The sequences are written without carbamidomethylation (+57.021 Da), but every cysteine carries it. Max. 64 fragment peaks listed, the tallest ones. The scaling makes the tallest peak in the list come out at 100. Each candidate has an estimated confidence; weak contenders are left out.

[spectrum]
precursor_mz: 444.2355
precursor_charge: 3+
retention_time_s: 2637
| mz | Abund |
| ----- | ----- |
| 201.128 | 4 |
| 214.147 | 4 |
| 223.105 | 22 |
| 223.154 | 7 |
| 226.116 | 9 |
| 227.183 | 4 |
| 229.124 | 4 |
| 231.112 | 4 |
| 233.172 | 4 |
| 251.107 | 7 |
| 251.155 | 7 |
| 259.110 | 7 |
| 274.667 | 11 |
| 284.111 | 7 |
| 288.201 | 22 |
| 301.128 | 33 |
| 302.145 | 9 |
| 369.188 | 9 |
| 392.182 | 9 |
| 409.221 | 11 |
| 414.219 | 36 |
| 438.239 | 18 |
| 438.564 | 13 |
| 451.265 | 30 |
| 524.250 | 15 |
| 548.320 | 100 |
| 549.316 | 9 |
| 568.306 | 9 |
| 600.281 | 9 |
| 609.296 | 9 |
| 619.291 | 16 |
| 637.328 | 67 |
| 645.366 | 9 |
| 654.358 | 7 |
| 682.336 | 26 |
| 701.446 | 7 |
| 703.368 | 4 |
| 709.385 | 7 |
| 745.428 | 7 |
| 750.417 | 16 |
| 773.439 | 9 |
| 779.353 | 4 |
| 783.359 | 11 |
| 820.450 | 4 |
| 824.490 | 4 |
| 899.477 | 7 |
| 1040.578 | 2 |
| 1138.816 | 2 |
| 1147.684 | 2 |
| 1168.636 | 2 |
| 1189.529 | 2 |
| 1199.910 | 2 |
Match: YHIPGNTPYIR, probability 0.99
Mods: none; Mass error: +1.3 ppm; Matched intensity: 45%; Cleavages seen: 6 of 10; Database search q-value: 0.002; Observed mass: 1329.685 Da
Interpreted peaks:
  548.32 y4+
  414.22 b3+
  301.13 b2+
  451.27 y3+
  682.34 b6+
  288.20 y2+
  438.24 precursor-H2O+++
  438.56 precursor-NH3+++
  274.67 y4++
  899.48 y8-H2O+

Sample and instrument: This sample is of Oncorhynchus mykiss origin. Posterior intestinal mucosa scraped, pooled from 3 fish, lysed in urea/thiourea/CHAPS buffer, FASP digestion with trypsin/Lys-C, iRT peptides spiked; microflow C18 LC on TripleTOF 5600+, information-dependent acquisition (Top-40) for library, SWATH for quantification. Sample details: material: posterior intestinal mucosa; treatment: Yersinia ruckeri biotype 2 (A7959-11) bath exposure; time: 3 days post exposure; extract: FASP tryptic digest. Digestion enzyme: trypsin. The spectra were recorded on TripleTOF 5600.